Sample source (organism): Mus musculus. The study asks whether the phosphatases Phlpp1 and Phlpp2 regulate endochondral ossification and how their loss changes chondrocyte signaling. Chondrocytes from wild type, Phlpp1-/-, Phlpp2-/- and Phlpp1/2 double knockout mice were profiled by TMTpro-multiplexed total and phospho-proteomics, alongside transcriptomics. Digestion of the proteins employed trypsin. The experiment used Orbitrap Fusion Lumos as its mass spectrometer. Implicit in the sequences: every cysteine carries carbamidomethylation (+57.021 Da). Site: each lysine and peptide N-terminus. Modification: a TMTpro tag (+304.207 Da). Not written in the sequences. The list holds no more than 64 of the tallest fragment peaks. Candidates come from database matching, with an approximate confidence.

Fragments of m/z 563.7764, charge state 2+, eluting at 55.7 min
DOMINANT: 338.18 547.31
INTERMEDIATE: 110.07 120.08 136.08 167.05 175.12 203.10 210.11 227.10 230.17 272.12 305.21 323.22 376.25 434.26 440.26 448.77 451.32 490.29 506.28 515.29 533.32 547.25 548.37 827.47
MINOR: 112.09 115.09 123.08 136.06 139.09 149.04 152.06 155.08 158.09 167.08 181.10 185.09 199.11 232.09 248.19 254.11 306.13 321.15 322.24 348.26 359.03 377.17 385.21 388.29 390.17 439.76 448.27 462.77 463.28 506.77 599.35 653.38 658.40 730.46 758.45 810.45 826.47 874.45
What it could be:
#1 ANGPLS[Phospho]PS | 99%
Formula: C39[13C]7H77N10[15N]2O18P
Theoretical neutral mass: 1125.5392 Da
Precursor mass error: -0.8 ppm
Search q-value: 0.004
Protein match: Ribosomal protein S6 kinase alpha-4 (Rps6ka4, Q9Z2B9)
Protein positions: 766-773
Organism: Mus musculus
Marked peaks: [(203.10, "y2"), (376.25, "b1"), (490.29, "b2"), (547.31, "b3"), (185.09, "y2-18"), (272.12, "y3-98"), (385.21, "y4-98"), (826.47, "b6-98"), (348.26, "a1"), (305.21, "tag ion")]